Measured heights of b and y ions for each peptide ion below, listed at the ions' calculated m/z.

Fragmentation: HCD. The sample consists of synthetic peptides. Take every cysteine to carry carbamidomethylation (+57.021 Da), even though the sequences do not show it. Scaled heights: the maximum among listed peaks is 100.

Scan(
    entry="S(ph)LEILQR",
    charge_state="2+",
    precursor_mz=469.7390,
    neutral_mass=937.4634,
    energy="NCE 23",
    peaks=[
    (175.1190, 13, "y_1"),
    (265.1765, 1, "y_4++"),
    (281.0897, 14, "b_2"),
    (303.1775, 26, "y_2"),
    (329.6978, 7, "y_5++"),
    (386.2398, 2, "y_6++"),
    (410.1323, 22, "b_3"),
    (416.2616, 72, "y_3"),
    (523.2164, 5, "b_4"),
    (529.3456, 100, "y_4"),
    (636.3004, 1, "b_5"),
    (658.3882, 71, "y_5"),
    (771.4723, 8, "y_6")
]
)

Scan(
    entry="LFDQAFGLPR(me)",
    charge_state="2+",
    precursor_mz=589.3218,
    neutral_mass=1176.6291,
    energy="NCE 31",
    peaks=[
    (189.1346, 6, "y_1"),
    (261.1598, 36, "b_2"),
    (286.1874, 37, "y_2"),
    (302.1843, 2, "y_5++"),
    (376.1867, 19, "b_3"),
    (399.2714, 8, "y_3"),
    (401.7321, 2, "y_7++"),
    (456.2929, 72, "y_4"),
    (504.2453, 5, "b_4"),
    (532.7798, 1, "y_9++"),
    (575.2824, 7, "b_5"),
    (603.3613, 100, "y_5"),
    (674.3984, 74, "y_6"),
    (802.4570, 31, "y_7"),
    (917.4839, 91, "y_8"),
    (1064.5524, 11, "y_9")
]
)

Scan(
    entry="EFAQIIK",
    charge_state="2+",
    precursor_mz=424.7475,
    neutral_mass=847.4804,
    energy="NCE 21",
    peaks=[
    (147.1128, 81, "y_1"),
    (251.1734, 4, "y_4++"),
    (260.1969, 57, "y_2"),
    (277.1183, 6, "b_2"),
    (286.6920, 22, "y_5++"),
    (360.2262, 8, "y_6++"),
    (373.2809, 86, "y_3"),
    (501.3395, 48, "y_4"),
    (572.3766, 100, "y_5"),
    (719.4450, 6, "y_6")
]
)

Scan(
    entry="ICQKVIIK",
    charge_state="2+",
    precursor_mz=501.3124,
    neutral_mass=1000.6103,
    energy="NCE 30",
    peaks=[
    (147.1128, 78, "y_1"),
    (260.1969, 35, "y_2"),
    (274.1220, 30, "b_2"),
    (371.7177, 4, "b_6++"),
    (373.2809, 13, "y_3"),
    (402.1806, 9, "b_3"),
    (444.7704, 100, "y_7++"),
    (472.3493, 9, "y_4"),
    (530.2755, 9, "b_4"),
    (600.4443, 13, "y_5"),
    (629.3439, 43, "b_5"),
    (728.5029, 39, "y_6"),
    (742.4280, 52, "b_6"),
    (855.5121, 13, "b_7"),
    (888.5335, 30, "y_7")
]
)

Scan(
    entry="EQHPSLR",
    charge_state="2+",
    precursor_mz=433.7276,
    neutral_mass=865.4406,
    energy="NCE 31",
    peaks=[
    (175.1190, 11, "y_1"),
    (236.6475, 1, "y_4++"),
    (258.1085, 3, "b_2"),
    (305.1770, 37, "y_5++"),
    (375.2350, 7, "y_3"),
    (395.1674, 8, "b_3"),
    (472.2878, 100, "y_4"),
    (609.3467, 27, "y_5")
]
)

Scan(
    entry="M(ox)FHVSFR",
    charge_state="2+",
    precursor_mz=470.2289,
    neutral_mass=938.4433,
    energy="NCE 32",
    peaks=[
    (175.1190, 16, "y_1"),
    (295.1111, 7, "b_2"),
    (322.1874, 5, "y_2"),
    (323.1770, 100, "y_5++"),
    (396.7112, 15, "y_6++"),
    (409.2194, 54, "y_3"),
    (432.1700, 13, "b_3"),
    (508.2878, 87, "y_4"),
    (531.2384, 3, "b_4"),
    (618.2704, 2, "b_5"),
    (645.3467, 77, "y_5"),
    (792.4152, 12, "y_6")
]
)

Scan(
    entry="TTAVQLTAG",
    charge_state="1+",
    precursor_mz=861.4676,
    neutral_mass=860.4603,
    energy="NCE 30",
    peaks=[
    (147.0764, 21, "y_2"),
    (203.1026, 12, "b_2"),
    (248.1241, 15, "y_3"),
    (274.1397, 100, "b_3"),
    (361.2082, 8, "y_4"),
    (373.2082, 94, "b_4"),
    (489.2667, 29, "y_5"),
    (501.2667, 59, "b_5"),
    (614.3508, 50, "b_6"),
    (715.3985, 19, "b_7"),
    (786.4356, 14, "b_8")
]
)

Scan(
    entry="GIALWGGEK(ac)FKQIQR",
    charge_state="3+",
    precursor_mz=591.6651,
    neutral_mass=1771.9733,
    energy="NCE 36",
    peaks=[
    (171.1128, 56, "b_2"),
    (175.1190, 15, "y_1"),
    (242.1499, 56, "b_3"),
    (303.1775, 12, "y_2"),
    (355.2340, 3, "b_4"),
    (410.2454, 1, "y_6++"),
    (416.2616, 16, "y_3"),
    (495.2982, 16, "y_7++"),
    (541.3133, 3, "b_5"),
    (544.3202, 27, "y_4"),
    (559.8195, 7, "y_8++"),
    (588.3302, 24, "y_9++"),
    (616.8409, 100, "y_10++"),
    (672.4152, 32, "y_5"),
    (709.8806, 75, "y_11++"),
    (766.4226, 11, "y_12++"),
    (801.9412, 11, "y_13++"),
    (819.4835, 41, "y_6"),
    (989.5891, 18, "y_7"),
    (1118.6317, 4, "y_8"),
    (1175.6531, 11, "y_9"),
    (1232.6746, 32, "y_10"),
    (1418.7539, 4, "y_11")
]
)

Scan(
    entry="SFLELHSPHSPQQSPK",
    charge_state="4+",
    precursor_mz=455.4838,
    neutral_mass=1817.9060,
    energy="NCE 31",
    peaks=[
    (147.1128, 22, "y_1"),
    (235.1077, 33, "b_2"),
    (244.1656, 44, "y_2"),
    (331.1976, 16, "y_3"),
    (342.6874, 53, "y_6++"),
    (386.2034, 17, "y_7++"),
    (407.7083, 26, "b_7++"),
    (410.5389, 8, "y_11+++"),
    (448.2336, 16, "y_12+++"),
    (454.7329, 28, "y_8++"),
    (459.2562, 11, "y_4"),
    (491.2478, 13, "y_13+++"),
    (503.2592, 16, "y_9++"),
    (524.7642, 4, "b_9++"),
    (528.9425, 50, "y_14+++"),
    (546.7753, 18, "y_10++"),
    (577.9653, 8, "y_15+++"),
    (587.3148, 11, "y_5"),
    (590.3184, 12, "b_5"),
    (615.3047, 30, "y_11++"),
    (671.8467, 37, "y_12++"),
    (684.3675, 100, "y_6"),
    (736.3680, 29, "y_13++"),
    (771.3995, 47, "y_7"),
    (792.9101, 8, "y_14++"),
    (814.4094, 13, "b_7"),
    (908.4584, 10, "y_8"),
    (1005.5112, 39, "y_9"),
    (1092.5432, 17, "y_10")
]
)

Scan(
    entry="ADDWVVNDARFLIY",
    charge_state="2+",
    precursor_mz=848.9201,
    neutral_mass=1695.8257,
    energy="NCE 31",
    peaks=[
    (182.0812, 10, "y_1"),
    (187.0713, 8, "b_2"),
    (295.1652, 16, "y_2"),
    (302.0983, 38, "b_3"),
    (488.1776, 30, "b_4"),
    (571.7649, 21, "b_10++"),
    (587.2460, 25, "b_5"),
    (711.4188, 10, "y_5"),
    (782.4559, 40, "y_6"),
    (897.4828, 9, "y_7"),
    (1011.5258, 50, "y_8"),
    (1110.5942, 100, "y_9"),
    (1142.5225, 18, "b_10"),
    (1209.6626, 35, "y_10"),
    (1289.5909, 32, "b_11"),
    (1402.6750, 40, "b_12")
]
)

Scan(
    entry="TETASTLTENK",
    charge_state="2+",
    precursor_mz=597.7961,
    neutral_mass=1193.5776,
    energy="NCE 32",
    peaks=[
    (147.1128, 5, "y_1"),
    (231.0975, 100, "b_2"),
    (261.1557, 24, "y_2"),
    (332.1452, 18, "b_3"),
    (390.1983, 11, "y_3"),
    (403.1823, 2, "b_4"),
    (491.2460, 32, "y_4"),
    (604.3301, 17, "y_5"),
    (704.3461, 2, "b_7"),
    (705.3777, 20, "y_6"),
    (792.4098, 51, "y_7"),
    (863.4469, 32, "y_8"),
    (964.4946, 74, "y_9"),
    (1093.5371, 2, "y_10")
]
)

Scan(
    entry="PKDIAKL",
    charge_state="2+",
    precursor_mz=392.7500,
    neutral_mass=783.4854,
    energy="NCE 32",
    peaks=[
    (132.1019, 64, "y_1"),
    (226.1550, 79, "b_2"),
    (260.1969, 97, "y_2"),
    (327.2027, 27, "b_6++"),
    (331.2340, 78, "y_3"),
    (341.1819, 83, "b_3"),
    (344.2236, 18, "y_6++"),
    (444.3181, 23, "y_4"),
    (454.2660, 31, "b_4"),
    (525.3031, 68, "b_5"),
    (559.3450, 100, "y_5"),
    (653.3981, 16, "b_6"),
    (687.4399, 96, "y_6")
]
)

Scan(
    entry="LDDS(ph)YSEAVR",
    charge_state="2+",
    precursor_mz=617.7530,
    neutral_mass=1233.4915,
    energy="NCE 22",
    peaks=[
    (175.1190, 37, "y_1"),
    (229.1183, 64, "b_2"),
    (274.1874, 15, "y_2"),
    (344.1452, 24, "b_3"),
    (345.2245, 27, "y_3"),
    (474.2671, 27, "y_4"),
    (503.6975, 20, "y_8++"),
    (511.1436, 6, "b_4"),
    (561.2110, 23, "y_9++"),
    (561.2991, 100, "y_5"),
    (724.3624, 37, "y_6"),
    (891.3608, 27, "y_7"),
    (961.3187, 4, "b_8"),
    (1006.3878, 60, "y_8"),
    (1060.3871, 11, "b_9"),
    (1121.4147, 41, "y_9")
]
)